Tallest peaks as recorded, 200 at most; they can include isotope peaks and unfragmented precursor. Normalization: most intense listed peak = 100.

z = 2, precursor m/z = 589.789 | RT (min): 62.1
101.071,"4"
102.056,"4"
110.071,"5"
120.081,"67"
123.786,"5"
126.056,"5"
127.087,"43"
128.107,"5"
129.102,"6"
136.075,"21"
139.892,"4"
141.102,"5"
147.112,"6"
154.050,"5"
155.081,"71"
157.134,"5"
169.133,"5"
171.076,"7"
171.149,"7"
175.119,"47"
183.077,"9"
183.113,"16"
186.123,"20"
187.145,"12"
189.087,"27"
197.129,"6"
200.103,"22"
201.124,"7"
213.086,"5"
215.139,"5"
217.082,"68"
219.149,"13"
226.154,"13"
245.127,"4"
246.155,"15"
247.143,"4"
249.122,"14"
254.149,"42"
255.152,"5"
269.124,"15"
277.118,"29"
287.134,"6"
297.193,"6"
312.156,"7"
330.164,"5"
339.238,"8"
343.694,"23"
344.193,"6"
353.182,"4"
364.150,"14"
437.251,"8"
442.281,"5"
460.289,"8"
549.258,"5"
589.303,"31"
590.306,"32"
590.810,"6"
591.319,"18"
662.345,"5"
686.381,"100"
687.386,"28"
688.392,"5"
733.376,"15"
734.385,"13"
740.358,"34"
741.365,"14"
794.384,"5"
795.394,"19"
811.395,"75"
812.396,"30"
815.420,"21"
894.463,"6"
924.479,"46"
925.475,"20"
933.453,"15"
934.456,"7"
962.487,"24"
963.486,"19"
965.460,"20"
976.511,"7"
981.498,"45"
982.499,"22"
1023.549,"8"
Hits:
1. SEFEPETIAR [99%]
Molecular formula: C51H79N13O19
Explained intensity: 33%
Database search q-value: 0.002
Neutral mass: 1177.563 Da
Peak annotations: 102.056: imm(E); 120.081: imm(F); 175.119: y(1)+; 189.087: a(2)+; 217.082: b(2)+; 246.155: y(2)+; 343.694: y(6)++; 344.193: y(6)++ iso1; 364.150: b(3)+; 442.281: y(4)-H2O+; 460.289: y(4)+; 686.381: y(6)+; 687.386: y(6)+ iso1; 688.392: y(6)+ iso2; 815.420: y(7)+; 962.487: y(8)+; 963.486: y(8)+ iso1

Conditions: Digestion: trypsin. Fragmentation: HCD; instrument: Q Exactive HF.